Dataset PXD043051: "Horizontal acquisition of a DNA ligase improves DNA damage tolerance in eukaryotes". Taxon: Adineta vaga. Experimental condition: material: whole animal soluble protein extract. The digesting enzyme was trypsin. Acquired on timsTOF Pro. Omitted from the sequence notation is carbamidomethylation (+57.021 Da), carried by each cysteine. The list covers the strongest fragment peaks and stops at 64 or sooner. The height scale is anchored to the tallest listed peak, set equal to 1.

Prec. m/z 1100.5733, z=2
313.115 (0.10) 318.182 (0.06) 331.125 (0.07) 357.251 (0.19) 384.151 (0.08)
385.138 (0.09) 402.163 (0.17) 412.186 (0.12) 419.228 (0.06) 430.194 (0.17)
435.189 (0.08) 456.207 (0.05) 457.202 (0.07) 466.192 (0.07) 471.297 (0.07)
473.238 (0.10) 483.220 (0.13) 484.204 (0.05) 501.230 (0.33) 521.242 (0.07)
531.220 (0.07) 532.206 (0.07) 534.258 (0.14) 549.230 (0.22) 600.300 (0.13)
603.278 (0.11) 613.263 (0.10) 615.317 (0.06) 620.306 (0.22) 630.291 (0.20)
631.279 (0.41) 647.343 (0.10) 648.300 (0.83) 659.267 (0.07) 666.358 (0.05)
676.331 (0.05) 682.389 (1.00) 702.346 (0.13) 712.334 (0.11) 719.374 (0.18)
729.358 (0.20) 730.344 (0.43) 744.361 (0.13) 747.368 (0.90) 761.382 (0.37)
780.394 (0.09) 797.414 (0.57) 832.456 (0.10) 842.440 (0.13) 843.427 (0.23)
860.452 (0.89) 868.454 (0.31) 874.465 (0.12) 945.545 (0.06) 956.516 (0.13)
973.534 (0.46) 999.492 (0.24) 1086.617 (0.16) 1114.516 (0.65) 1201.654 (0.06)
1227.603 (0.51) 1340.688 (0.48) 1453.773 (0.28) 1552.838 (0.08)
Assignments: internal NDT-18 (313.12), internal AFV (318.18), internal NDT (331.13), y(3) (357.25), internal NDTA (402.16), b(4)-18 (412.19), internal TAFV (419.23), b(4) (430.19), internal DTAF (435.19), y(4) (471.30), a(5) (473.24), b(5)-18 (483.22), b(5)-17 (484.20), b(5) (501.23), a(6) (620.31), b(6)-18 (630.29), b(6)-17 (631.28), b(6) (648.30), y(6) (682.39), a(7) (719.37), b(7)-18 (729.36), b(7)-17 (730.34), b(7) (747.37), y(7)-17 (780.39), y(7) (797.41), a(8) (832.46), b(8)-18 (842.44), b(8)-17 (843.43), b(8) (860.45), y(8) (868.45), a(9) (945.55), b(9)-17 (956.52), b(9) (973.53), y(9) (999.49), b(10) (1086.62), y(10) (1114.52), b(11) (1201.65), y(11) (1227.60), y(12) (1340.69), y(13) (1453.77), y(14) (1552.84)
Match: VNDTAFVIIIDMADPNNPIK - 99%
Calculated monoisotopic mass: 2199.1246 Da
Precursor error: +3.4 ppm
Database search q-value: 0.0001
Measured neutral mass: 2199.132 Da